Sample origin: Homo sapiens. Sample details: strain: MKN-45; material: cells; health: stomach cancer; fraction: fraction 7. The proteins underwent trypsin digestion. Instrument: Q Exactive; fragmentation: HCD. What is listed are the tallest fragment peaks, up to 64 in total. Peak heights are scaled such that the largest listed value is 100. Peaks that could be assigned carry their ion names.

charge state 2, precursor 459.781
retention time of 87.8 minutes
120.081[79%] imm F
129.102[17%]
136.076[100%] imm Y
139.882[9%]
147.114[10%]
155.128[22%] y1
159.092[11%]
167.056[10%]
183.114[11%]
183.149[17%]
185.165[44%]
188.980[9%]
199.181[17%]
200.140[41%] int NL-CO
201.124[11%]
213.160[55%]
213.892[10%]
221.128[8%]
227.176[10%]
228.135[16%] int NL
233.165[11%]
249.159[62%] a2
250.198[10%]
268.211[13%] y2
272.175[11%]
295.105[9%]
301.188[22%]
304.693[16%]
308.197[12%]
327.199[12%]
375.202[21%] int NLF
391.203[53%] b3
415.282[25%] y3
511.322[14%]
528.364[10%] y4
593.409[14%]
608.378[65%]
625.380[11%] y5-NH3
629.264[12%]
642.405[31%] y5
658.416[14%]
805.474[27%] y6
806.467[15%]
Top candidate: LYNLFLK(+8.01) (confident, 99%)
Molecular formula: C40[13C]6H71N7[15N]2O10 | Share of listed intensity explained: 51% | Backbone bonds with an ion: 6 of 6 | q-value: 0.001 | Order not fixed by the main ion series: none